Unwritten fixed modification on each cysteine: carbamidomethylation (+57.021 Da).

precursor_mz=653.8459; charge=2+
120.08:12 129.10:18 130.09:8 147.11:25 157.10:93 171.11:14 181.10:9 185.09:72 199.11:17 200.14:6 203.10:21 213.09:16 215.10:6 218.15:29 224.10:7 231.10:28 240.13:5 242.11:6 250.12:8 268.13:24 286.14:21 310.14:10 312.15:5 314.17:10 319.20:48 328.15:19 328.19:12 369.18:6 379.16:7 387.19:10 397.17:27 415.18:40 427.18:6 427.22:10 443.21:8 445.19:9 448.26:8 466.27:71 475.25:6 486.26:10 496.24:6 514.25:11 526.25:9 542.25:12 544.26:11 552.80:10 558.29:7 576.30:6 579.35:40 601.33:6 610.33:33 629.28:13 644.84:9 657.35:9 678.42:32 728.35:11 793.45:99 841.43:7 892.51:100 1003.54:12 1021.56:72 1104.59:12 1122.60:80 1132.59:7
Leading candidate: SPTEVDVIFTAK
How sure: very high, 99%
Modifications: none; Chemical formula: C59H95N13O20; Mass error: -3.4 ppm; Explained intensity: 93%; Cleavages seen: 11 of 11; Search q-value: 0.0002
Matched peaks: y1 +K 147.11, y2 +A 218.15, y3 +T 319.20, y4 +F 466.27, y5 +I 579.35, y6 +V 678.42, y7 +D 793.45, y8 +V 892.51, y9 +E 1021.56, y10 +T 1122.60, y11^2 +P 610.33, b2 +SP 185.09, b3 +T 286.14, b4 +E 415.18, b5 +V 514.25, b6 +D 629.28, b7 +V 728.35, b8 +I 841.43, y1-H2O 129.10, y1-NH3 130.09, y2-H2O 200.14, y4-H2O 448.26, y9-H2O 1003.54, y10-H2O 1104.59, y10-H2O^2 552.80, y11-H2O^2 601.33, b3-H2O 268.13, b4-H2O 397.17, b5-H2O 496.24, a2 157.10, a4 387.19, a5 486.26, prec-H2O^2 644.84, int. PT-CO 171.11, int. PT-H2O 181.10, int. PT 199.11, int. TE-CO 203.10, int. TE-H2O 213.09, int. VD 215.10, int. TE 231.10, int. PTE-H2O 310.14, int. VDV 314.17, int. PTE 328.15, int. DVI 328.19, int. PTEV 427.22, int. EVDV 443.21, int. TEVD 445.19, int. DVIF 475.25, int. PTEVD 542.25, F immonium 120.08

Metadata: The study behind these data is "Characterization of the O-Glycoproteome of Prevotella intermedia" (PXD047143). The sample analysed here came from Prevotella intermedia ATCC 25611 = DSM 20706. The sample: strain: ATCC 25611. The proteins underwent trypsin digestion. Mass spectrometer: Orbitrap Fusion Lumos.